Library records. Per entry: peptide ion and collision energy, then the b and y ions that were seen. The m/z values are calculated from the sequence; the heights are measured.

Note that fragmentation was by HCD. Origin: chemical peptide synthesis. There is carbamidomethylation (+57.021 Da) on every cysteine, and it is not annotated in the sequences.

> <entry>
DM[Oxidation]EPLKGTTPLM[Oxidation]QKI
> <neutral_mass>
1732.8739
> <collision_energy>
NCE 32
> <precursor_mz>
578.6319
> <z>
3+
mz  abundance  label
132.102  0.10  y1+
260.197  0.18  y2+
263.070  0.81  b2+
324.691  0.01  y5++
373.217  1.00  y6++
392.112  0.36  b3+
394.186  0.02  b7++
423.741  0.08  y7++
444.710  0.04  b8++
489.165  0.06  b4+
495.234  0.01  b9++
535.291  0.27  y4+
566.823  0.12  y10++
602.249  0.07  b5+
623.365  0.04  y11++
648.375  0.14  y5+
671.892  0.32  y12++
736.413  0.10  y13++
745.428  0.68  y6+
787.365  0.04  b7+
846.475  0.07  y7+
888.413  0.08  b8+
947.523  0.01  y8+
989.461  0.05  b9+
1004.544  0.08  y9+
1132.639  0.02  y10+

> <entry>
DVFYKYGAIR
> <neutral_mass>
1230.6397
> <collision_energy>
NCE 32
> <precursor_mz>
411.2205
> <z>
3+
mz  abundance  label
175.119  0.18  y1+
215.103  0.13  b2+
288.203  0.05  y2+
354.214  0.24  y6++
359.240  0.04  y3+
416.262  0.42  y4+
435.745  0.13  y7++
509.279  0.15  y8++
579.325  1.00  y5+
707.420  0.52  y6+
870.483  0.09  y7+

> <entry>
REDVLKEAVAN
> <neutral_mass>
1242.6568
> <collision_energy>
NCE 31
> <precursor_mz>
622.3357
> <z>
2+
mz  abundance  label
133.061  0.17  y1+
204.098  0.30  y2+
303.166  0.07  y3+
401.178  0.27  b3+
435.738  0.27  b7++
471.256  0.73  b8++
500.246  0.27  b4+
520.790  0.40  b9++
556.309  0.30  b10++
613.330  1.00  b5+
631.341  0.13  y6+
741.425  0.33  b6+
843.493  0.07  y8+
870.468  0.17  b7+
941.505  0.23  b8+
1040.573  0.17  b9+

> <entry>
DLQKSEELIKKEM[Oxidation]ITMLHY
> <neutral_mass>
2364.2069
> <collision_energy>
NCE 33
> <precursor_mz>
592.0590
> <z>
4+
mz  abundance  label
182.081  1.00  y1+
229.118  0.53  b2+
243.140  0.07  b4++
319.140  0.97  y2+
357.177  0.17  b3+
415.698  0.07  b7++
432.224  0.20  y3+
474.921  0.13  y11+++
485.272  0.07  b4+
512.616  0.17  y12+++
530.280  0.03  b13+++
555.630  0.10  y13+++
572.304  0.17  b5+
591.288  0.20  y9++
601.657  0.13  b15+++
627.655  0.20  y15+++
645.337  0.10  b16+++
655.336  0.53  y10++
664.312  0.40  y5+
670.353  0.47  y16+++
683.032  0.10  b17+++
701.346  0.23  b6+
711.878  0.37  y11++
713.039  0.13  y17+++
728.718  0.07  b18+++
768.420  0.23  y12++
777.396  0.10  y6+
794.916  0.07  b13++
830.389  0.33  b7+
832.941  0.10  y13++
851.458  0.10  b14++
897.462  0.07  y14++
901.982  0.10  b15++
940.978  0.13  y15++
943.473  0.10  b8+
1053.474  0.07  y8+

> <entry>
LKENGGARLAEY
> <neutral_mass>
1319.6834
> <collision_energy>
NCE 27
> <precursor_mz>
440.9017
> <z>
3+
mz  abundance  label
182.081  1.00  y1+
242.186  0.16  b2+
311.124  0.01  y2+
371.229  0.09  b3+
413.730  0.12  b8++
470.272  0.13  b9++
485.272  0.03  b4+
505.791  0.47  b10++
542.293  0.02  b5+
570.312  1.00  b11++
599.315  0.02  b6+
604.307  0.09  y11++
651.346  0.03  y5+
670.352  0.02  b7+
722.383  0.02  y6+
779.405  0.02  y7+
826.453  0.01  b8+
836.426  0.01  y8+

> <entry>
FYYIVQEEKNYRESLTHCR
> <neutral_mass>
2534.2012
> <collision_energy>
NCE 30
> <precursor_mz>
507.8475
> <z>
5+
mz  abundance  label
175.119  0.05  y1+
236.608  0.02  y3++
287.132  0.04  y4++
311.139  0.15  b2+
335.150  0.02  y2+
472.209  0.06  y3+
474.202  0.04  b3+
488.577  0.05  y11+++
529.762  0.04  y8++
531.591  0.06  y12+++
573.256  0.05  y4+
574.606  0.04  y13+++
587.286  0.02  b4+
611.293  0.37  y9++
617.292  0.29  y14+++
650.315  1.00  y15+++
668.315  0.15  y10++
688.009  0.34  y16+++
688.674  0.25  b16+++
732.362  0.13  y11++
742.364  0.12  y17+++
773.372  0.02  y6+
796.884  0.16  y12++
861.405  0.42  y13++
925.441  0.25  b14++
974.968  0.05  y15++

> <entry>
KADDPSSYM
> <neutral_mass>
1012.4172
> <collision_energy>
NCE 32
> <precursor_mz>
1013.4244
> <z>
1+
mz  abundance  label
200.139  0.04  b2+
313.122  0.11  y2+
315.166  0.22  b3+
400.154  0.06  y3+
430.193  1.00  b4+
584.238  0.85  y5+
614.278  0.14  b6+
699.265  0.06  y6+
701.310  0.19  b7+
864.373  0.29  b8+

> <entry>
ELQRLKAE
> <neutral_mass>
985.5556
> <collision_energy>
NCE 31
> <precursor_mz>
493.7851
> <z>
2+
mz  abundance  label
148.060  0.44  y1+
219.098  0.85  y2+
243.134  0.07  b2+
347.193  0.16  y3+
372.722  0.16  y6++
384.740  0.07  b6++
420.259  1.00  b7++
429.264  0.55  y7++
460.277  0.15  y4+
527.294  0.20  b4+
616.378  0.20  y5+
640.378  0.20  b5+
744.436  0.56  y6+
768.473  0.82  b6+
839.510  0.09  b7+
857.520  0.07  y7+

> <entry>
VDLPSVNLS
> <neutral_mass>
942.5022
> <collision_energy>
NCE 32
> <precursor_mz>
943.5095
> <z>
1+
mz  abundance  label
215.103  0.16  b2+
219.134  0.04  y2+
328.187  0.34  b3+
333.177  0.09  y3+
425.239  0.10  b4+
432.245  0.06  y4+
512.271  0.18  b5+
611.340  0.14  b6+
616.330  1.00  y6+
725.383  0.33  b7+
729.414  0.18  y7+
838.467  0.22  b8+